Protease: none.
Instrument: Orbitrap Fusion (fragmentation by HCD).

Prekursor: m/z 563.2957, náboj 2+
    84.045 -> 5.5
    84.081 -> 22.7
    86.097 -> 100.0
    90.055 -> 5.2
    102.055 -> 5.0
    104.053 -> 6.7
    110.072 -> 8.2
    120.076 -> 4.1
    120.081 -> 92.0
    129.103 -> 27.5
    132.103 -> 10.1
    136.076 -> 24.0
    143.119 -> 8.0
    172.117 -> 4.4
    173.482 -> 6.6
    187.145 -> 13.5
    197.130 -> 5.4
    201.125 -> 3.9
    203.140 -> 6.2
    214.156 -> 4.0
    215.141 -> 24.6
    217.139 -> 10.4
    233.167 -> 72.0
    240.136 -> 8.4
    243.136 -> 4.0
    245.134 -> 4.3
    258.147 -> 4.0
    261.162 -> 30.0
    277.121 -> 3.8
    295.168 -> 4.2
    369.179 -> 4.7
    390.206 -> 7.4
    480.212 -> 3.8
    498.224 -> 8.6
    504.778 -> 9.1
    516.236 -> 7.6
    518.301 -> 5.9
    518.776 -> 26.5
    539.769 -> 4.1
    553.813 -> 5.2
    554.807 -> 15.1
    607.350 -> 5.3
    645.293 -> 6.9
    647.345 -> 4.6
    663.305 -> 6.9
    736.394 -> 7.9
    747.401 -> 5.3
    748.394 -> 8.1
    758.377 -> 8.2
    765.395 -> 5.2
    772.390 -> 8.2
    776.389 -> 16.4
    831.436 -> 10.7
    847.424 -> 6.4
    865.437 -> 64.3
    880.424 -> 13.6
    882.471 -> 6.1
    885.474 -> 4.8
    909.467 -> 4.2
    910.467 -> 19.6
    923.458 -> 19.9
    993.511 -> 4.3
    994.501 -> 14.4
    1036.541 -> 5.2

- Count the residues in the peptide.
  Length: 9 residues.

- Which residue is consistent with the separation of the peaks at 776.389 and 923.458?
  A difference of 147.069 is observed; it matches phenylalanine (F), residue mass 147.068.

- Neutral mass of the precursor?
  1124.577 Da, found by subtracting 1.00728 from the m/z and multiplying the difference by 2.

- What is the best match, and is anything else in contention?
  FIEEKEFLA
Match probability: 99%

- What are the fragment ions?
  immonium E-H2O 84.05; immonium K-NH3 84.08; immonium L/I 86.10; y1 90.06; immonium E 102.06; immonium F 120.08; y2 203.14; int(IE-CO) 215.14; a2 233.17; int(EK-H2O) 240.14; int(IE) 243.14; int(EK) 258.15; b2 261.16; int(EF) 277.12; b3 390.21; int(EEKE) 516.24; int(KEFL) 518.30; b8^2+ 518.78; y5 607.35; b5 647.35; y6 736.39; a6 748.39; b6-H2O 758.38; b6 776.39; y7-H2O 847.42; y7 865.44; b7 923.46; b8 1036.54

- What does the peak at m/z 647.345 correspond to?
  The ion at m/z 647.345 is b5, corresponding to the first 5 residues (FIEEK), charge 1+.

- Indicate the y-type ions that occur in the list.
  y1, y2, y5, y6 and y7.

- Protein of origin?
  Nesprin-2 (SYNE2, Q8WXH0), residues 525 to 533.